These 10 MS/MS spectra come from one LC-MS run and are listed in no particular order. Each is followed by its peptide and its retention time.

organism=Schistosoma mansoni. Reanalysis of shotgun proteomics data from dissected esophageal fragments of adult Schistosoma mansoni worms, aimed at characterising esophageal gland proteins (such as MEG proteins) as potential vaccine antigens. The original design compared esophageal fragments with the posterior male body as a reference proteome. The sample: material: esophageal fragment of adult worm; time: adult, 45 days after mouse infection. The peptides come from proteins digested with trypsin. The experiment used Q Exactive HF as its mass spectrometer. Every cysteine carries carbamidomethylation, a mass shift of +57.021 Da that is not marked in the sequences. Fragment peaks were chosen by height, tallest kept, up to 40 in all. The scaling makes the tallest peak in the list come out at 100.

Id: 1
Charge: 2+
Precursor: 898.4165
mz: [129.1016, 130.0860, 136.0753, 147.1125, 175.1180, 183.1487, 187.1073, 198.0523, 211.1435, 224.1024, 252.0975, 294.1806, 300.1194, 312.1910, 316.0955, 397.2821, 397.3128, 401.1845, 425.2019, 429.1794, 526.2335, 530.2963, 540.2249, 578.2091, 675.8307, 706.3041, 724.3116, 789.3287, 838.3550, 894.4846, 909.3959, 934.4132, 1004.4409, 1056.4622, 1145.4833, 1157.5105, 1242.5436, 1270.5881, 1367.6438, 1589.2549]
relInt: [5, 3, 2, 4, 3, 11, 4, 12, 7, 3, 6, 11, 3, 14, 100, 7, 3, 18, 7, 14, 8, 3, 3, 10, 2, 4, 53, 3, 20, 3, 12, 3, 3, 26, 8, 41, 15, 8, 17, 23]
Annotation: 129.1016 y1-H2O; 130.0860 y1-NH3; 136.0753 immonium Y; 147.1125 y1; 183.1487 internal-LP-CO; 211.1435 internal-LP; 252.0975 b3-CH4SO; 294.1806 internal-PLT-H2O; 300.1194 internal-PSD; 312.1910 internal-PLT; 316.0955 b3; 401.1845 a4; 425.2019 y3; 429.1794 b4; 526.2335 b5; 530.2963 internal-PLTFA; 540.2249 y4; 578.2091 internal-PSDYD; 706.3041 y6-H2O; 724.3116 y6; 838.3550 y7; 909.3959 y8; 1056.4622 y9; 1157.5105 y10; 1270.5881 y11; 1367.6438 y12
Assignment: [Gln->pyro-Glu]-QGM[Oxidation]LPLTFANPSDYDK
Posterior probability: 0.99
Elution time: 74.8 minutes

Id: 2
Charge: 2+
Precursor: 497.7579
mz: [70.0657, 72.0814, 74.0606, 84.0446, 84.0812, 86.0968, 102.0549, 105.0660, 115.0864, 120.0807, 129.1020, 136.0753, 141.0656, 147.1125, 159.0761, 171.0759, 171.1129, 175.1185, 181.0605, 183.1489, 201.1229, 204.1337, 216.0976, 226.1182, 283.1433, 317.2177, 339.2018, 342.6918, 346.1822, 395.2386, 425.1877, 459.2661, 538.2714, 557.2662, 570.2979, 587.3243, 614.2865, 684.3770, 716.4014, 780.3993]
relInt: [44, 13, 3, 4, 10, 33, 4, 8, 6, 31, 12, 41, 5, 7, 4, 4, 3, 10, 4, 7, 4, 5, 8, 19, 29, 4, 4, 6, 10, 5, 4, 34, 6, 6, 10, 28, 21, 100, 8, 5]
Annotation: 70.0657 immonium P; 84.0446 immonium Q-NH3; 86.0968 immonium L/I; 120.0807 immonium F; 136.0753 immonium Y; 171.1129 internal-IG; 175.1185 y1; 226.1182 internal-PQ; 283.1433 a2; 339.2018 internal-PQI; 342.6918 y6²⁺; 346.1822 y3; 459.2661 y4; 570.2979 y5-NH3; 587.3243 y5; 684.3770 y6
Assignment: FYPQIGNR
Posterior probability: 0.99
Elution time: 38.3 minutes

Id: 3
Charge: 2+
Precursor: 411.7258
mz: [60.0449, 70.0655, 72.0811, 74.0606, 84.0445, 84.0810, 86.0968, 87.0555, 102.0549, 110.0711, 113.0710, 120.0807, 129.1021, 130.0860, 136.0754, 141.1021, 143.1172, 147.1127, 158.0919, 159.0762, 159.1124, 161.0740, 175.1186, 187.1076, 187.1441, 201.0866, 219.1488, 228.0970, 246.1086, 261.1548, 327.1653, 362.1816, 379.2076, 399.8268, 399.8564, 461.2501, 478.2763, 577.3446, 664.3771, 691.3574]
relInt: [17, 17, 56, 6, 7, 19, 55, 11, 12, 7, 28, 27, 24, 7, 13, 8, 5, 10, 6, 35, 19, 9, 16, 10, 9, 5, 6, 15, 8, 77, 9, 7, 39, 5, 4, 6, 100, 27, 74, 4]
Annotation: 60.0449 a1; 72.0811 immonium V; 120.0807 immonium F; 158.0919 y1-NH3; 159.0762 b2; 159.1124 internal-SV-CO; 175.1186 y1; 187.1076 internal-SV; 228.0970 b3-H2O; 246.1086 b3; 327.1653 b4-H2O; 362.1816 y3-NH3; 379.2076 y3; 461.2501 y4-NH3; 478.2763 y4; 577.3446 y5; 664.3771 y6
Assignment: SASVVGFR
Posterior probability: 0.99
Elution time: 33.6 minutes

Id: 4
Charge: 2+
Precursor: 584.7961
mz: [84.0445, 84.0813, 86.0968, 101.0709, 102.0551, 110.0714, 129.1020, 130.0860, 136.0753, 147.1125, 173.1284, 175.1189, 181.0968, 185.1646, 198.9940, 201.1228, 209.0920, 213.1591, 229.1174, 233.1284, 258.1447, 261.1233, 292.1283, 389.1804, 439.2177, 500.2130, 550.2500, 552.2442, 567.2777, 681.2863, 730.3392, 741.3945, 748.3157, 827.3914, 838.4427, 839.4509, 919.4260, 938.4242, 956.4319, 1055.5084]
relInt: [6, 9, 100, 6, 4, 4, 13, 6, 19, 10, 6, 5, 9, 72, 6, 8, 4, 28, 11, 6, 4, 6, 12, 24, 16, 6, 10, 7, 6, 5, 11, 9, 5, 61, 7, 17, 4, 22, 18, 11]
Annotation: 84.0445 immonium E-H2O; 84.0813 immonium K-NH3; 86.0968 immonium L/I; 101.0709 immonium Q; 102.0551 immonium E; 129.1020 y1-H2O; 130.0860 y1-NH3; 136.0753 immonium Y; 147.1125 y1; 185.1646 a2; 201.1228 internal-VE-CO; 213.1591 b2; 229.1174 internal-VE; 233.1284 internal-PY-CO; 258.1447 y2-H2O; 261.1233 internal-PY; 292.1283 internal-YQ; 389.1804 internal-PYQ; 439.2177 y3; 550.2500 y4-NH3; 552.2442 internal-PYQY; 567.2777 y4; 681.2863 internal-PYQYE; 730.3392 y5; 827.3914 y6; 938.4242 y7-H2O; 956.4319 y7; 1055.5084 y8
Assignment: IVEPYQYEK
Posterior probability: 0.99
Elution time: 36.2 minutes

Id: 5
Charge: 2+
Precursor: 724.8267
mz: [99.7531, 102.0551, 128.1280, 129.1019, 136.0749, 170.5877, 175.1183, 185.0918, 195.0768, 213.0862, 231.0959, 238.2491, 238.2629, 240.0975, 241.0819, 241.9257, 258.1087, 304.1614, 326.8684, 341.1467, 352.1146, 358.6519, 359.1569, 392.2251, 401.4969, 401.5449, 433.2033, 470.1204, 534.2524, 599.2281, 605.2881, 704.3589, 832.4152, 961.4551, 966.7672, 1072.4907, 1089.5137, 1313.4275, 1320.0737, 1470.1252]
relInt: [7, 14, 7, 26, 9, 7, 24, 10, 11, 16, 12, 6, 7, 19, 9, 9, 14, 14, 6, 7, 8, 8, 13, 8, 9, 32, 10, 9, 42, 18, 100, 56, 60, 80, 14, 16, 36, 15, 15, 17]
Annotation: 102.0551 a1; 175.1183 y1; 213.0862 b2-H2O; 231.0959 b2; 240.0975 internal-EQ-H2O; 258.1087 internal-EQ; 304.1614 y2; 341.1467 internal-TEQ-H2O; 359.1569 internal-TEQ; 433.2033 y3; 534.2524 y4; 599.2281 b5-H2O; 605.2881 y5; 704.3589 y6; 832.4152 y7; 961.4551 y8; 1072.4907 y9-NH3; 1089.5137 y9
Assignment: ETEQEQVATEER
Posterior probability: 0.99
Elution time: 24.2 minutes

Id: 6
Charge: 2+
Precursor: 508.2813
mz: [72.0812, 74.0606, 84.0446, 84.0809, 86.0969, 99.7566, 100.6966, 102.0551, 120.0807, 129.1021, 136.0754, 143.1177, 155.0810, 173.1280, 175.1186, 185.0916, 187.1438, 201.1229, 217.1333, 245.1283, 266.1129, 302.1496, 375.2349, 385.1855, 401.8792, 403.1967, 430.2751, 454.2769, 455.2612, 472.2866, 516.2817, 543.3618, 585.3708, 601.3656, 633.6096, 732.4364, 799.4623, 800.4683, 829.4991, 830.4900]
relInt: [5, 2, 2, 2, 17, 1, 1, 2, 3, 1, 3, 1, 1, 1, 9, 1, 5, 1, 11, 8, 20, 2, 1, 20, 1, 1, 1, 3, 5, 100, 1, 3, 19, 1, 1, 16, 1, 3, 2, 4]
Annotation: 84.0446 immonium E-H2O; 86.0969 immonium L/I; 102.0551 a1; 120.0807 immonium F; 155.0810 internal-GP; 173.1280 internal-SL-CO; 175.1186 y1; 185.0916 internal-PS; 201.1229 internal-SL; 217.1333 internal-PF-CO; 245.1283 internal-PF; 266.1129 b3-H2O; 302.1496 internal-GPF; 375.2349 y3; 454.2769 y4-H2O; 455.2612 y4-NH3; 472.2866 y4; 585.3708 y5; 732.4364 y6; 829.4991 y7
Assignment: EGPFIPSLR
Posterior probability: 0.99
Elution time: 53.5 minutes

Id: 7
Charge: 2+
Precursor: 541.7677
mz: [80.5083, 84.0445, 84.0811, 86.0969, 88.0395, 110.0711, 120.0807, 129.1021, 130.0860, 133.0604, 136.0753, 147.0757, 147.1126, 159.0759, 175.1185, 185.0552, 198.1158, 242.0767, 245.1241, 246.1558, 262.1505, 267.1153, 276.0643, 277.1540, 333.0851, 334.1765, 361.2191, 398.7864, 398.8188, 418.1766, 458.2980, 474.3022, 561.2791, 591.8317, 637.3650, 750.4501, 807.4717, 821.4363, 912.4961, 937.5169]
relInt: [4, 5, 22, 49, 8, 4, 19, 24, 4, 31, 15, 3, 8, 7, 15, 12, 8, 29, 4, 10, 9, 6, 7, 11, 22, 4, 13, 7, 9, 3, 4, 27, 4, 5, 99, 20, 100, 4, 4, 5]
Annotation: 86.0969 immonium L/I; 88.0395 a1; 136.0753 immonium Y; 175.1185 y1; 245.1241 y2-NH3; 262.1505 y2; 276.0643 b2; 277.1540 internal-LY; 333.0851 b3; 334.1765 internal-GLY; 361.2191 y3; 474.3022 y4; 637.3650 y5; 750.4501 y6; 807.4717 y7
Assignment: DCGLYLVSR
Posterior probability: 0.99
Elution time: 49.9 minutes

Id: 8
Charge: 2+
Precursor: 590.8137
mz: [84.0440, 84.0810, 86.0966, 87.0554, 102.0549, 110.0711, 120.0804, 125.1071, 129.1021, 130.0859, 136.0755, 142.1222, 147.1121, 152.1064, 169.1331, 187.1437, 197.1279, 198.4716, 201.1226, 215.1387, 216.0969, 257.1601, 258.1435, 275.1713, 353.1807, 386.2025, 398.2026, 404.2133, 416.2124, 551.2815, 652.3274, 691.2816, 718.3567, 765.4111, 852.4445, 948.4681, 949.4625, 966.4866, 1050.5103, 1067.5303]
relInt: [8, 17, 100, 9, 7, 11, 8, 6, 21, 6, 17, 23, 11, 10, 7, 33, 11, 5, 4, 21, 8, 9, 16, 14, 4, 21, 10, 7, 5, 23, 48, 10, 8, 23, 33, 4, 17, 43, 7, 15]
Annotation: 84.0440 immonium E-H2O; 84.0810 immonium K-NH3; 86.0966 immonium L/I; 87.0554 immonium N; 102.0549 immonium E; 120.0804 immonium F; 129.1021 y1-H2O; 130.0859 y1-NH3; 147.1121 y1; 187.1437 a2; 197.1279 b2-H2O; 201.1226 internal-SL; 215.1387 b2; 216.0969 internal-TN; 257.1601 y2-H2O; 258.1435 y2-NH3; 275.1713 y2; 386.2025 y3-H2O; 398.2026 b4-H2O; 404.2133 y3; 416.2124 b4; 551.2815 y4; 652.3274 y5; 765.4111 y6; 852.4445 y7; 948.4681 y8-H2O; 949.4625 y8-NH3; 966.4866 y8; 1050.5103 y9-NH3; 1067.5303 y9
Assignment: LTNSLTFEQK
Posterior probability: 0.99
Elution time: 38.8 minutes

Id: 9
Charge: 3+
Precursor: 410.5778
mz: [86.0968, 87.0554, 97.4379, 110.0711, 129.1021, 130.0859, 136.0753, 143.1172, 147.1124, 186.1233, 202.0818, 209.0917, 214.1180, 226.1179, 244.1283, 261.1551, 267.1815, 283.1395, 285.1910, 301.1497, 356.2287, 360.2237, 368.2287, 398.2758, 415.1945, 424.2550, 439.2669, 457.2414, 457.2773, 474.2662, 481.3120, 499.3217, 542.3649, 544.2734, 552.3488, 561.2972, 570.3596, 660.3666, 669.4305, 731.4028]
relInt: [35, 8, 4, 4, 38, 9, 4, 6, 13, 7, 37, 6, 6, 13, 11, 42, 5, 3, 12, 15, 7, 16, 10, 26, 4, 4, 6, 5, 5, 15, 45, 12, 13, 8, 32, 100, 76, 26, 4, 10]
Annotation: 86.0968 immonium L/I; 87.0554 immonium N; 129.1021 y1-H2O; 130.0859 y1-NH3; 147.1124 y1; 186.1233 b2; 202.0818 internal-SN; 214.1180 internal-NV; 244.1283 y2-NH3; 261.1551 y2; 267.1815 b3-H2O; 283.1395 internal-VSN-H2O; 285.1910 b3; 301.1497 internal-VSN; 360.2237 y3; 398.2758 b4; 415.1945 internal-SNVN; 457.2414 y4-NH3; 474.2662 y4; 481.3120 b5-H2O; 499.3217 b5; 542.3649 a6; 544.2734 y5-NH3; 552.3488 b6-H2O; 561.2972 y5; 570.3596 b6; 660.3666 y6; 669.4305 b7; 731.4028 y7
Assignment: KGVLTAVSNVNK
Posterior probability: 0.99
Elution time: 33.0 minutes

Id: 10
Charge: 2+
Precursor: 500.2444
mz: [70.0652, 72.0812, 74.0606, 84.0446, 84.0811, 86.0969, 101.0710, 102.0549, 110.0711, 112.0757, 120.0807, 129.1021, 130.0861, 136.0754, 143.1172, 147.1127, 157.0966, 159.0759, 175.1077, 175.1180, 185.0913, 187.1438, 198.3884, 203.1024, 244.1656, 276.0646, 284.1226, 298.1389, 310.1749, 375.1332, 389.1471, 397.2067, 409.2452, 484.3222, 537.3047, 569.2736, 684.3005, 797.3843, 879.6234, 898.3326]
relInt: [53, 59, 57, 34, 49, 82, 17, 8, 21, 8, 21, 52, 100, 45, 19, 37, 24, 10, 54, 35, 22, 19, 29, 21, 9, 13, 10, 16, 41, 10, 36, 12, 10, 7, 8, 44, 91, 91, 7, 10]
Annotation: 72.0812 immonium V; 74.0606 a1; 84.0811 immonium K-NH3; 86.0969 immonium L/I; 129.1021 y1-H2O; 130.0861 y1-NH3; 136.0754 immonium Y; 147.1127 y1; 175.1077 a2; 185.0913 b2-H2O; 203.1024 b2; 276.0646 internal-DC; 310.1749 y2; 375.1332 internal-DCV; 389.1471 internal-LDC; 409.2452 y3; 569.2736 y4; 684.3005 y5; 797.3843 y6
Assignment: TTLDCVYK
Posterior probability: 0.99
Elution time: 33.8 minutes